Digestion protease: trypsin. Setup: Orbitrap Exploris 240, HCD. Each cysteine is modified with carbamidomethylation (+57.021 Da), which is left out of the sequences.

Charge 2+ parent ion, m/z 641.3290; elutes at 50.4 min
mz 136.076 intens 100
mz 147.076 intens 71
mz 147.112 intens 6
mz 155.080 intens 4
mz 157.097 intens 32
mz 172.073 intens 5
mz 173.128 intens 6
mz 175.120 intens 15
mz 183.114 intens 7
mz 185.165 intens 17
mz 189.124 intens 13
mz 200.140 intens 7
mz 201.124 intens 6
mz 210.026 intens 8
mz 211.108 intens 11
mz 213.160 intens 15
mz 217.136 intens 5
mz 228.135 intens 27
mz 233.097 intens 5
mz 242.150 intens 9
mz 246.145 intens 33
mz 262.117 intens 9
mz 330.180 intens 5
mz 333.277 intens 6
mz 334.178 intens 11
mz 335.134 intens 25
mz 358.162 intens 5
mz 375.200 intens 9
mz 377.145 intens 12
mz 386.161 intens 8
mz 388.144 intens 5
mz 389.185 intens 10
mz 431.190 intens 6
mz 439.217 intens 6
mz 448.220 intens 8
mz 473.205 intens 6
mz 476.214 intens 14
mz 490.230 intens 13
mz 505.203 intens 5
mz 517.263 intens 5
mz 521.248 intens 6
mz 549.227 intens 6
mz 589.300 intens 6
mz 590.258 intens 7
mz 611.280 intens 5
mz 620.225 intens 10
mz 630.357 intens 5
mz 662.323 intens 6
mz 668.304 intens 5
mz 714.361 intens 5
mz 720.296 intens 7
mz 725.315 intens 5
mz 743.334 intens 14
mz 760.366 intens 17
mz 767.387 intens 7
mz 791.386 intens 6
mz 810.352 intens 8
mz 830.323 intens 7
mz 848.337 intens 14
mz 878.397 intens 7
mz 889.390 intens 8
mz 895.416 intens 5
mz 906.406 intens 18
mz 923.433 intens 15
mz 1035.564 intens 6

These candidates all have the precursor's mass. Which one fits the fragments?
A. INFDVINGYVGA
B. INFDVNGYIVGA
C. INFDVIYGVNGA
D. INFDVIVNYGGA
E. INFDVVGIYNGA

Choose B, INFDVNGYIVGA. Looking at matched b and y ions, we get 6 for A, 8 for B, 5 for C, 5 for D and 5 for E.

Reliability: 0.99
Annotation:
- 147.076: y2
- 246.145: y3
- 228.135: b2
- 375.200: b3
- 490.230: b4
- 589.300: b5
- 760.366: b7
- 923.433: b8
- 211.108: b2-NH3
- 473.205: b4-NH3
- 743.334: b7-NH3
- 906.406: b8-NH3
- 200.140: a2
- 157.097: int VG
- 172.073: int NG
- 185.165: int IV-CO
- 213.160: int IV
- 262.117: int NF
- 334.178: int GYI
- 335.134: int NGY
- 377.145: int NFD
- 448.220: int NGYI
- 476.214: int NFDV
- 136.076: imm(Y)